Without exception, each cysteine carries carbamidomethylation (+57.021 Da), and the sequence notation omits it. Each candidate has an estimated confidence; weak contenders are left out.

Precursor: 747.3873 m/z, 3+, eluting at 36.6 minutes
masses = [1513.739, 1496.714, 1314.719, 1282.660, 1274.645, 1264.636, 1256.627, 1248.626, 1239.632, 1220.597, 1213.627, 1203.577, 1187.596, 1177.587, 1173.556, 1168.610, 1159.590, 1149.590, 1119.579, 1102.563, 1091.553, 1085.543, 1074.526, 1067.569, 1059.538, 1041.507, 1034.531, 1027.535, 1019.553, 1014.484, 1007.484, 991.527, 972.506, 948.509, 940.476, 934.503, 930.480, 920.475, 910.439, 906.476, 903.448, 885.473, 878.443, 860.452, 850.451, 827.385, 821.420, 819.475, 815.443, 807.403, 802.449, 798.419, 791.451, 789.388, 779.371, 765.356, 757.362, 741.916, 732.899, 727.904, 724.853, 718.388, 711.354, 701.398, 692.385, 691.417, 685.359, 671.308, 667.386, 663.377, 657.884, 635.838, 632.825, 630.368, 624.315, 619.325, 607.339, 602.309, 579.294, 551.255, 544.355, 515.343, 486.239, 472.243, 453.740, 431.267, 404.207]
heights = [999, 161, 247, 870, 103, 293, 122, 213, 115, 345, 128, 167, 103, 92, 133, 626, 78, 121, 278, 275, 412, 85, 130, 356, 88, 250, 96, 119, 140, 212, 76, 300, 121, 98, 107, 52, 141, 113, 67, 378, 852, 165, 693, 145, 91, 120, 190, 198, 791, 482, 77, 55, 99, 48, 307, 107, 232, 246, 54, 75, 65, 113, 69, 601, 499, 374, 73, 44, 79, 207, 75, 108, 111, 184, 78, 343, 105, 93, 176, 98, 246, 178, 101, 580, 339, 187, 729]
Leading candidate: WADIIKPGSVNT[Formyl]DPVFPNNK - probable
PTMs: formylation on T12 | Precursor error: +5.7 ppm
Marked peaks: y4 = 472.243; b4 = 486.239; y5 = 619.325; y19³⁺ = 685.359; y6 = 718.388; y14²⁺ = 757.362; y7-NH3 = 798.419; y7 = 815.443; y15²⁺ = 821.420; y8 = 930.480; y17²⁺ = 934.503; y19²⁺ = 1027.535; y9-H2O = 1041.507; b10 = 1067.569; y10 = 1173.556; y14-NH3 = 1496.714; y14 = 1513.739

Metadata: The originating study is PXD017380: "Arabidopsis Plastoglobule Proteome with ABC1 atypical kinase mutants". Source species: Arabidopsis thaliana. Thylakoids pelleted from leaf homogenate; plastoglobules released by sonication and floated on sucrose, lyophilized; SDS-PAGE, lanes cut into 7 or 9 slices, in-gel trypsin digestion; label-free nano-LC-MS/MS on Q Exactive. Sample conditions: strain: Col-0; time: 2.5 weeks growth; medium: soil, 16 hour photoperiod. Peptides were generated by digestion with trypsin. Spectrometer: Q Exactive.